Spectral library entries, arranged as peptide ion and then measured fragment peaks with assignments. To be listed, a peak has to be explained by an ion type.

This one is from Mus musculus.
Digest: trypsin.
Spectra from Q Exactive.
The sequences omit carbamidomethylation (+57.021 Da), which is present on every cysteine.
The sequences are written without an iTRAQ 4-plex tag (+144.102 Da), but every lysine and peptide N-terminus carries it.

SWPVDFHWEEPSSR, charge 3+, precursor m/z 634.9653
110.071: 100 [H immonium]
120.081: 46 [F immonium]
145.109: 32 [whole tag]
158.093: 8 [y1-NH3]
159.092: 31 [W immonium]
169.134: 10 [int(PV-CO)]
175.119: 31 [y1]
185.092: 4 [int(PS)]
197.129: 6 [int(PV)]
204.145: 6 [a1]
232.141: 21 [b1]
244.143: 7 [y2-H2O]
245.124: 5 [y2-NH3]
257.140: 10 [int(FH-CO)]
285.135: 21 [int(FH)]
296.151: 7 [int(HW-CO)]
312.155: 19 [int(PVD)]
324.145: 8 [int(HW)]
390.227: 5 [a2]
400.163: 5 [int(DFH)]
400.209: 5 [b2-H2O]
418.221: 33 [b2]
428.225: 4 [y4-H2O]
429.209: 21 [y4-NH3]
446.235: 75 [y4]
459.224: 5 [int(PVDF)]
498.235: 7 [int(WPVD)]
507.251: 5 [b7²⁺]
514.233: 12 [y8²⁺]
557.268: 8 [y5-H2O]
575.278: 28 [y5]
596.283: 4 [int(PVDFH)]
614.344: 11 [b4]
686.310: 8 [y6-H2O]
704.321: 52 [y6]
729.370: 61 [b5]
743.341: 4 [y12²⁺]
743.843: 5 [y12²⁺+i]
848.445: 9 [a6]
873.374: 5 [y7-NH3]
876.438: 20 [b6]
890.401: 88 [y7]
1027.460: 12 [y8]
1174.528: 5 [y9]
1289.555: 5 [y10]
Match confidence: secure

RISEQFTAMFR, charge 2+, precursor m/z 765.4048
104.053: 6 [M immonium]
112.087: 7 [R-NH3 immonium]
120.081: 33 [F immonium]
145.109: 21 [whole tag]
157.108: 6 [y1-H2O]
158.092: 23 [y1-NH3]
173.092: 5 [int(TA)]
175.119: 100 [y1]
301.211: 7 [b1]
305.160: 24 [y2-NH3]
322.187: 8 [y2]
379.717: 15 [b5²⁺]
397.267: 9 [b2-NH3]
436.201: 8 [y3-NH3]
453.255: 10 [b6²⁺]
484.300: 5 [b3-NH3]
494.770: 31 [b7-H2O²⁺]
503.776: 14 [b7²⁺]
524.264: 9 [y4]
530.288: 9 [b8-H2O²⁺]
539.295: 11 [b8²⁺]
613.341: 10 [b4-NH3]
625.312: 8 [y5]
630.370: 17 [b4]
741.402: 16 [b5-NH3]
756.890: 40 [prec-NH3²⁺]
758.430: 16 [b5]
772.379: 9 [y6]
877.504: 10 [a6]
888.472: 6 [b6-NH3]
900.441: 19 [y7]
905.494: 8 [b6]
978.546: 8 [a7]
988.532: 7 [b7-H2O]
1006.547: 9 [b7]
1029.480: 9 [y8]
1049.586: 23 [a8]
1077.581: 19 [b8]
1116.511: 29 [y9]
1180.625: 20 [a9]
1208.625: 11 [b9]
1229.598: 40 [y10]
Match confidence: secure

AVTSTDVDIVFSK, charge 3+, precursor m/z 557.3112
120.081: 13 [F immonium]
145.109: 12 [whole tag]
187.108: 4 [int(DV-CO)]
188.151: 2 [a1]
201.124: 8 [int(VT)]
215.103: 9 [int(DV)]
216.146: 8 [b1]
217.082: 2 [int(TD)]
219.149: 5 [int(VF-CO)]
229.118: 3 [int(DI)]
247.144: 2 [int(VF)]
263.161: 1 [y3²⁺]
287.220: 3 [a2]
291.215: 46 [y1]
315.215: 17 [b2]
328.186: 1 [int(VDI)]
330.129: 3 [int(DVD)]
360.236: 3 [y2-H2O]
378.247: 67 [y2]
388.266: 2 [a3]
398.252: 8 [b3-H2O]
416.263: 15 [b3]
431.177: 1 [int(TDVD)]
485.284: 7 [b4-H2O]
503.295: 9 [b4]
507.305: 7 [y3-H2O]
525.316: 100 [y3]
586.332: 9 [b5-H2O]
604.342: 5 [b5]
606.377: 3 [y4-H2O]
624.384: 37 [y4]
701.360: 6 [b6-H2O]
719.370: 74 [b6]
737.469: 5 [y5]
790.445: 2 [a7]
818.439: 10 [b7]
852.495: 4 [y6]
915.456: 3 [b8-H2O]
933.465: 75 [b8]
1046.549: 4 [b9]
Match confidence: secure

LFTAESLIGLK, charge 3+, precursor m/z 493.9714
102.055: 3 [E immonium]
120.081: 6 [F immonium]
143.118: 3 [int(IG-CO)]
145.109: 12 [whole tag]
171.112: 2 [int(IG)]
230.197: 3 [a1]
258.193: 8 [b1]
287.705: 2 [y4²⁺]
291.214: 56 [y1]
404.298: 21 [y2]
405.261: 9 [b2]
443.311: 1 [y3-H2O]
461.320: 100 [y3]
478.312: 2 [a3]
488.298: 18 [prec-NH3³⁺]
506.309: 15 [b3]
549.353: 3 [a4]
559.336: 13 [b4-H2O]
574.404: 30 [y4]
577.347: 23 [b4]
678.394: 3 [a5]
687.489: 1 [y5]
688.378: 1 [b5-H2O]
706.389: 33 [b5]
765.427: 3 [a6]
774.519: 1 [y6]
775.410: 51 [b6-H2O]
793.421: 30 [b6]
888.494: 10 [b7-H2O]
906.504: 2 [b7]
Match confidence: secure

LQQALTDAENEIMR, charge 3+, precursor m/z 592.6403
101.071: 5 [Q immonium]
102.055: 10 [E immonium]
145.109: 22 [whole tag]
158.092: 5 [y1-NH3]
175.119: 38 [y1]
201.087: 6 [int(AE)]
215.139: 6 [int(LT)]
217.082: 12 [int(TD)]
226.082: 7 [int(EN-H2O)]
230.198: 6 [a1]
244.093: 12 [int(EN)]
258.193: 12 [b1]
289.133: 9 [y2-NH3]
306.159: 15 [y2]
357.177: 4 [int(NEI)]
373.135: 5 [int(ENE)]
386.252: 23 [b2]
419.243: 22 [y3]
480.221: 4 [y8-H2O²⁺]
486.316: 8 [a3]
514.311: 76 [b3]
530.276: 4 [y4-H2O]
548.284: 13 [y4]
557.351: 7 [a4]
568.321: 4 [b4-NH3]
585.348: 100 [b4]
645.304: 6 [y5-NH3]
662.330: 43 [y5]
698.431: 23 [b5]
773.357: 8 [y6-H2O]
774.344: 6 [y6-NH3]
781.471: 4 [b6-H2O]
791.371: 28 [y6]
845.385: 4 [y7-NH3]
862.409: 38 [y7]
896.500: 4 [b7-H2O]
914.510: 14 [b7]
960.411: 5 [y8-NH3]
977.435: 28 [y8]
1060.477: 5 [y9-H2O]
1061.461: 4 [y9-NH3]
1078.483: 28 [y9]
Match confidence: secure

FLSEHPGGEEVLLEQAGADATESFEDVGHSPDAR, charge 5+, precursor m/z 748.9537
101.071: 7 [Q immonium]
102.055: 7 [E immonium]
110.071: 9 [H immonium]
120.081: 12 [F immonium]
129.066: 10 [int(AG)]
145.109: 8 [whole tag]
155.082: 7 [int(PG)]
158.093: 2 [y1-NH3]
159.076: 3 [int(GE-CO)]
172.108: 3 [int(QA-CO)]
175.119: 11 [y1]
187.071: 6 [int(GE)]
195.088: 3 [int(GH)]
200.103: 4 [int(QA)]
207.113: 4 [int(SF-CO)]
212.103: 6 [int(PGG)]
213.087: 4 [int(PD)]
215.139: 4 [int(LE-CO)]
231.098: 4 [int(TE)]
235.108: 3 [int(SF)]
240.098: 11 [int(EQ-H2O)]
243.134: 7 [int(LE)]
244.093: 12 [int(GGE)]
246.156: 56 [y2]
258.108: 7 [int(EQ)]
277.118: 3 [int(FE)]
284.124: 4 [int(PDA)]
292.178: 5 [b1]
300.118: 3 [int(SPD)]
315.129: 6 [int(AGAD)]
341.146: 11 [int(PGGE)]
371.193: 3 [int(LEQ)]
379.701: 3 [b5²⁺]
405.262: 4 [b2]
456.738: 5 [b7²⁺]
458.236: 13 [y4]
470.188: 11 [int(PGGEE)]
485.251: 6 [b8²⁺]
492.294: 3 [b3]
545.268: 17 [y5]
549.771: 20 [b9²⁺]
569.256: 7 [int(PGGEEV)]
603.326: 5 [b4-H2O]
605.288: 3 [b10-H2O²⁺]
614.292: 100 [b10²⁺]
621.337: 17 [b4]
663.826: 86 [b11²⁺]
682.329: 12 [y6]
720.369: 37 [b12²⁺]
723.322: 3 [y13²⁺]
730.402: 11 [a5]
739.348: 24 [y7]
758.396: 22 [b5]
776.912: 5 [b13²⁺]
838.417: 19 [y8]
841.430: 4 [b14²⁺]
953.443: 10 [y9]
1082.487: 10 [y10]
1227.577: 5 [b10]
1229.555: 7 [y11]
1316.588: 9 [y12]
1326.647: 6 [b11]
1439.730: 2 [b12]
1445.631: 3 [y13]
Match confidence: secure